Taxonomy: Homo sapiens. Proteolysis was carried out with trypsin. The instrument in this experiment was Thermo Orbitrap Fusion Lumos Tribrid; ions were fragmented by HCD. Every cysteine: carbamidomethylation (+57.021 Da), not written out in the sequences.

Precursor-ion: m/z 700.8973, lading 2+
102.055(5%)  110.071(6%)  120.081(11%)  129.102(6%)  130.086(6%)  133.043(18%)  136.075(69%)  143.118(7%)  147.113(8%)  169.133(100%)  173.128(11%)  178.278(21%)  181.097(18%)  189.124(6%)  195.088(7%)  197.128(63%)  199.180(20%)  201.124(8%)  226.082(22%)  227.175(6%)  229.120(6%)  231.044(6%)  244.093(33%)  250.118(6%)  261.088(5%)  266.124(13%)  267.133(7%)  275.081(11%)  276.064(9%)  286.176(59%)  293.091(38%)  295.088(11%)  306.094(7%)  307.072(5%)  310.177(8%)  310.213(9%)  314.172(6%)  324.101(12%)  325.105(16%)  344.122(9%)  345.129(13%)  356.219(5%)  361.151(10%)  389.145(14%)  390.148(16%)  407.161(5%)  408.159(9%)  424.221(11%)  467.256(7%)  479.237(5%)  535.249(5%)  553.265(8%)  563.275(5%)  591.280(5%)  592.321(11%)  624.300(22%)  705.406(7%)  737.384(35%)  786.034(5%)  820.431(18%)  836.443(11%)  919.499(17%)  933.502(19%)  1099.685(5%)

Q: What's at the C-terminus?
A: A (alanine).

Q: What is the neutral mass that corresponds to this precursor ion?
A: The expression (m/z − 1.00728) × 2 evaluates to 1399.780 Da.

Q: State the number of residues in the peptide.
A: Its length is 14 residues.

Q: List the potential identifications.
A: GHAVNLLDVPVPVA (99%)

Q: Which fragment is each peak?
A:
m/z 189.124: y2 +VA
m/z 286.176: y3 +P
m/z 195.088: b2 +GH
m/z 266.124: b3 +A
m/z 479.237: b5 +VN
m/z 592.321: b6 +L
m/z 705.406: b7 +L
m/z 820.431: b8 +D
m/z 919.499: b9 +V
m/z 110.071: imm(H)

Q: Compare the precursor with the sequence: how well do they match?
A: The error is -1.6 ppm relative to the theoretical m/z of 700.8985.

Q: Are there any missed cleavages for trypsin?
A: The peptide contains none.